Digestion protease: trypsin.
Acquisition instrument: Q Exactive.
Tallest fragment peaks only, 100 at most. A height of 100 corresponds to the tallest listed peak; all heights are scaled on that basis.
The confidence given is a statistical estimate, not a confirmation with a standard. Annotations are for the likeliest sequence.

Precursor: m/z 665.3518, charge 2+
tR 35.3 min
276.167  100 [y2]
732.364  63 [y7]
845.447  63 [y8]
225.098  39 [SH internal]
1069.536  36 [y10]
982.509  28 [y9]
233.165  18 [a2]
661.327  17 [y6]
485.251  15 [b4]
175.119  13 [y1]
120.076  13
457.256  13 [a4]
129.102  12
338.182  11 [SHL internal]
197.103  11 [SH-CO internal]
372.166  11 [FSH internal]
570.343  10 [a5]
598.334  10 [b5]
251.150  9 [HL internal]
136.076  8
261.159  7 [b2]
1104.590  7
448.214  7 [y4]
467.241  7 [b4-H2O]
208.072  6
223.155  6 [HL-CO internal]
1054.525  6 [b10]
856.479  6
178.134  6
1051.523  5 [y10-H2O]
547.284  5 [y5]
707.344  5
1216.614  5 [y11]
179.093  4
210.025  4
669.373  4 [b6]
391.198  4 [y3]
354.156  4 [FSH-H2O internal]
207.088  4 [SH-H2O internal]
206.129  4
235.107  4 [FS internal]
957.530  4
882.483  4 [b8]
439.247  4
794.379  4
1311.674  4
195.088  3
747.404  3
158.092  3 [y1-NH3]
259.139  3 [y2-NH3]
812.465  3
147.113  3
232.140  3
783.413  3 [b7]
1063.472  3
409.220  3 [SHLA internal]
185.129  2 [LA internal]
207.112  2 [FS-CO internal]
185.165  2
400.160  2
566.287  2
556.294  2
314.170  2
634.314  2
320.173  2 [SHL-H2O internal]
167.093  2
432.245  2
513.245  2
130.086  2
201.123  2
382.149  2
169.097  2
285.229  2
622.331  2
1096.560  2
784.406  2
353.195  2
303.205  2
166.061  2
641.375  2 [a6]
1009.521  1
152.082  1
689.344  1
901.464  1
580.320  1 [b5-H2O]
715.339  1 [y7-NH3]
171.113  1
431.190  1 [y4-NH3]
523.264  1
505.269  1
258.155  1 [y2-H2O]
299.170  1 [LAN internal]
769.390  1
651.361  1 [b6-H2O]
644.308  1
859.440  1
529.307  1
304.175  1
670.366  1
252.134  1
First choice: LFSHLANVGDTR
Match confidence: firm
Mods: none | Elemental formula: C58H92N18O18 | Theoretical neutral mass: 1328.6837 Da | Precursor mass error: +4.0 ppm | Share of listed intensity explained: 78% | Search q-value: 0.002 | Observed mass: 1328.689 Da | Specificity: one end was not made by the enzyme | Order not fixed by the main ion series: none